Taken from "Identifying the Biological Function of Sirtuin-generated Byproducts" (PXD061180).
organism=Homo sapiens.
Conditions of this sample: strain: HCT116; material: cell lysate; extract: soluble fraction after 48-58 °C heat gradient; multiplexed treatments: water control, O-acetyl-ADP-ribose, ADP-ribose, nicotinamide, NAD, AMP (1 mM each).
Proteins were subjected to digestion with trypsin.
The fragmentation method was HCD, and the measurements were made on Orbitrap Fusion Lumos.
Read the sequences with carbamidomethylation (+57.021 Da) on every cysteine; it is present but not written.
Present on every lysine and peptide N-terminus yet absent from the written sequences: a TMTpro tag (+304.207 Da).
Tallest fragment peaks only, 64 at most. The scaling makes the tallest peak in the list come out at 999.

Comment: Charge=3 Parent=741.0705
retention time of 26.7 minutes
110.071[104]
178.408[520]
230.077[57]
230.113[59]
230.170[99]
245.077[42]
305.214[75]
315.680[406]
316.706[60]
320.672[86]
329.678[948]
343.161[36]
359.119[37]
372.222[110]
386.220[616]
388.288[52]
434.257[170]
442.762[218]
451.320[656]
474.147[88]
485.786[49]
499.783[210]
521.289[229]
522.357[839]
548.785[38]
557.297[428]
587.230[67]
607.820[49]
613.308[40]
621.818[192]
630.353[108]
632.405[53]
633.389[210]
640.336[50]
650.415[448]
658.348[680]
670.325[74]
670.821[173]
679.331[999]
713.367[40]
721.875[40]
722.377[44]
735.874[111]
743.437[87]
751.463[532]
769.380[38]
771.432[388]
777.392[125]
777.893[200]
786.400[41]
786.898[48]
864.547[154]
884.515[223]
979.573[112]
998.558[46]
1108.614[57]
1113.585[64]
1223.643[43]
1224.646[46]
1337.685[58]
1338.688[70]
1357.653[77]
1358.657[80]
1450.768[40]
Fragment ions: 451.320 = y1 +K | 522.357 = y2 +A | 650.415 = y3 +Q | 751.463 = y4 +T | 864.547 = y5 +L | 979.573 = y6 +D | 1108.614 = y7 +E | 1223.643 = y8 +D | 1337.685 = y9 +N | 1450.768 = y10 +L | 434.257 = b1 +E | 521.289 = b2 +S | 658.348 = b3 +H | 329.678 = b3++ | 771.432 = b4 +L | 386.220 = b4++ | 884.515 = b5 +L | 442.762 = b5++ | 998.558 = b6 +N | 499.783 = b6++ | 1113.585 = b7 +D | 557.297 = b7++ | 621.818 = b8++ +E | 1357.653 = b9 +D | 679.331 = b9++ | 735.874 = b10++ +L | 786.400 = b11++ +T | 632.405 = y3-H2O | 633.389 = y3-NH3 | 640.336 = b3-H2O | 320.672 = b3-H2O++ | 548.785 = b7-NH3++ | 613.308 = b8-NH3++ | 670.325 = b9-H2O++ | 670.821 = b9-NH3++ | 777.392 = b11-H2O++ | 630.353 = a3 | 743.437 = a4 | 230.077 = ND internal | 230.113 = TQ internal | 245.077 = DE internal | 343.161 = LND internal | 359.119 = NDE internal | 474.147 = NDED internal | 110.071 = imm H | 305.214 = whole tag | 777.893 = b11-H2O++ iso1 | 786.898 = b11++ iso1 | 1224.646 = y8 iso1 | 1338.688 = y9 iso1 | 1358.657 = b9 iso1
Best hit: ESHLLNDEDLTQAK
P(correct): 0.99
PTMs: only the fixed ones | Molecular formula: C83[13C]14H159N21[15N]4O33 | Calculated mass: 2220.1883 Da | Precursor mass error: +0.6 ppm | Backbone bonds with an ion: 13 of 13 | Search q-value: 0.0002 | Source protein: Myosin phosphatase Rho-interacting protein (MPRIP, Q6WCQ1) | Position in protein: 30-43 | Protein's organism: Homo sapiens